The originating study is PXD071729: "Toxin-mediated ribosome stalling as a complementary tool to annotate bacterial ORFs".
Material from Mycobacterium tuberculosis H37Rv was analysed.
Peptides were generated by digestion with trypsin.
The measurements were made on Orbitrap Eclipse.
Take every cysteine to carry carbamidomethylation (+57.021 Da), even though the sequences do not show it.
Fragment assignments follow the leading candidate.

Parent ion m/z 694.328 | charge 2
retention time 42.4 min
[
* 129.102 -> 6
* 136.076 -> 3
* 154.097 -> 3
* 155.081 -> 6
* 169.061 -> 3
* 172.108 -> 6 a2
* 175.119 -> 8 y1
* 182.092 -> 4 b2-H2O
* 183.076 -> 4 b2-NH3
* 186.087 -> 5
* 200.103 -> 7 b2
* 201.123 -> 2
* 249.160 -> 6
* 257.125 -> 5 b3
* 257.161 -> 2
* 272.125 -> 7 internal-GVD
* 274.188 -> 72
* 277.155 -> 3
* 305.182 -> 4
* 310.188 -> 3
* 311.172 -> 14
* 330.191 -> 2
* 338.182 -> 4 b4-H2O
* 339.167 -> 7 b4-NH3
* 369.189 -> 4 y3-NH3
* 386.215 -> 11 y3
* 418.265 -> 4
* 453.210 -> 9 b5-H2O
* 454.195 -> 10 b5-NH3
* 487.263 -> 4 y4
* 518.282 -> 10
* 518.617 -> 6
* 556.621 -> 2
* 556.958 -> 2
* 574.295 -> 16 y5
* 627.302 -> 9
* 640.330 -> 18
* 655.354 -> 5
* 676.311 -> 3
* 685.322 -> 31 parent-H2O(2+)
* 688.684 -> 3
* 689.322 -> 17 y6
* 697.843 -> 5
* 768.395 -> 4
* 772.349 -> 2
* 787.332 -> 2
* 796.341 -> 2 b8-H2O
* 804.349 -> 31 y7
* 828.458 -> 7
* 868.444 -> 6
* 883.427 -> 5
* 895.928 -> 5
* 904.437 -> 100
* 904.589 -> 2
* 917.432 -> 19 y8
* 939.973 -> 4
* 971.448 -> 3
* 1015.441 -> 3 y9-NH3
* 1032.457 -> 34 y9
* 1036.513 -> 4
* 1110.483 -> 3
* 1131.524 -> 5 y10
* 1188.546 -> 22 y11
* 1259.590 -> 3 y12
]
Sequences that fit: {"QAGVDIDDSTPNR": 0.99}
Mods: none; Calculated monoisotopic mass: 1386.6375 Da; Intensity explained: 44%; Protein match: 3-phosphoshikimate 1-carboxyvinyltransferase (aroA, P9WPY5); Residues: 209-221; Observed mass: 1386.641 Da; Order not shown by the fragments: P11-N12